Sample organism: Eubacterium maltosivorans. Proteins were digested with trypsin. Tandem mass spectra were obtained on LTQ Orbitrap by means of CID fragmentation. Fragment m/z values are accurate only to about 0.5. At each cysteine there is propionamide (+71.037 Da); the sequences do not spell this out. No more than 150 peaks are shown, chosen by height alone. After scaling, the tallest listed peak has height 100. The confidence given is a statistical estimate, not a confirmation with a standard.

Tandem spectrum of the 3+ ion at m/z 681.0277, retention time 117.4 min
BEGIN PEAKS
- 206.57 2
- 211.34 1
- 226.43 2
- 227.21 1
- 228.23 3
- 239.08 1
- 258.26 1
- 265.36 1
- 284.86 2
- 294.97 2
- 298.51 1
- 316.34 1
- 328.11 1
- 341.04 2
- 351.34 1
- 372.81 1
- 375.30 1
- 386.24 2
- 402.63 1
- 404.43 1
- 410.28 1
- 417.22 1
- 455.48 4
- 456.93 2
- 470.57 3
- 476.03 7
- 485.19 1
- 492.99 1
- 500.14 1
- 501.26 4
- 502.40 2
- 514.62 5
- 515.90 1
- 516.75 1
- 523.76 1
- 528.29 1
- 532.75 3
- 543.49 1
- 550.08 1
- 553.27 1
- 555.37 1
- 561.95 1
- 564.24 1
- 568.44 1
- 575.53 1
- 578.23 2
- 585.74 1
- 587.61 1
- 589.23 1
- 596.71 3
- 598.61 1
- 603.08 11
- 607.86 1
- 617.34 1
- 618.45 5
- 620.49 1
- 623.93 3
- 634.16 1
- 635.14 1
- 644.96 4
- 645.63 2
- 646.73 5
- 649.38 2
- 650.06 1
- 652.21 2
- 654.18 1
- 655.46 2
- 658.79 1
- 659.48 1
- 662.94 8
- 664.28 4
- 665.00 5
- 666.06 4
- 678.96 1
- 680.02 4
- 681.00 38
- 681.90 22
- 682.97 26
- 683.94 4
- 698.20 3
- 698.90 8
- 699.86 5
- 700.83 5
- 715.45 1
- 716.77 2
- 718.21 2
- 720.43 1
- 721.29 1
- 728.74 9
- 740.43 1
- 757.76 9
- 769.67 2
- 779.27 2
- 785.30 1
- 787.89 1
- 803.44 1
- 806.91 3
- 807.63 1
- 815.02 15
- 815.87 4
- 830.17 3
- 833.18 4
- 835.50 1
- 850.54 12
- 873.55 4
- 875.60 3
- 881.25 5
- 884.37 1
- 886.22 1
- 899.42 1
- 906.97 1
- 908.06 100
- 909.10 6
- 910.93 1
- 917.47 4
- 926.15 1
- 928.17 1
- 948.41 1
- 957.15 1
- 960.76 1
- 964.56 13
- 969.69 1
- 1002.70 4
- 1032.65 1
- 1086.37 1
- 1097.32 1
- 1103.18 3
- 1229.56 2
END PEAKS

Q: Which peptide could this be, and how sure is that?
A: ILDADGPEDISGILEKLDK
Probability: 99%
Next best: none

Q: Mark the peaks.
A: 664.28 (b7-18), 728.74 (y13^2), 757.76 (y14^2), 815.02 (y15^2), 850.54 (y16^2), 908.06 (y17^2), 964.56 (y18^2), 1002.70 (y9)

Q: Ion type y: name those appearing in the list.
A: y9, y13, y14, y15, y16, y17 and y18.